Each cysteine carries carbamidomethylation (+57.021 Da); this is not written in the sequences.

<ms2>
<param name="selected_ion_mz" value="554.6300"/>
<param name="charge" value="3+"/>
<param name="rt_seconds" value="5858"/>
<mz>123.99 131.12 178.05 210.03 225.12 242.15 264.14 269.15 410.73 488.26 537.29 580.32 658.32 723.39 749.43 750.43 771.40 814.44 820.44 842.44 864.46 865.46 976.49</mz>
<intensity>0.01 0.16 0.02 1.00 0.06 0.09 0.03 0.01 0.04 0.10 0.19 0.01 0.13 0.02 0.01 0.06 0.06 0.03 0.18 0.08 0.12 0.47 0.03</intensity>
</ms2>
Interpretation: RCLPMLAPSVPHQR
Conf.: 90%
Molecular formula: C71H120N24O18S2
Explained intensity: 26%
Protein match: 6-phosphogluconolactonase (pgl, Q88P30)
Protein positions: 174-187
Taxon: Pseudomonas putida
Neutral mass: 1660.868 Da
Labelled peaks: 264.14 (b4 2+); 269.15 (y4 2+); 410.73 (y7 2+); 537.29 (y4); 658.32 (b5); 723.39 (y6); 771.40 (b6); 814.44 (a7); 820.44 (y7); 842.44 (b7)

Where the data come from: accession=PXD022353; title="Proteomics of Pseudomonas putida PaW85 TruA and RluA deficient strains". Biological source: Pseudomonas putida KT2440. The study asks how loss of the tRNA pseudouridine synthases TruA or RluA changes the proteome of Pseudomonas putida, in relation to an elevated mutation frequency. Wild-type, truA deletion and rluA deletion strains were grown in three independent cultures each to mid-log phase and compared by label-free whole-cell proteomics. Conditions of this sample: strain: PaW85 (KT2440 isogenic); material: whole cells; genotype: wild type; medium: M9 glucose + casamino acids; time: mid-log phase. The proteins had been digested by trypsin. The spectra were recorded on LTQ Orbitrap XL.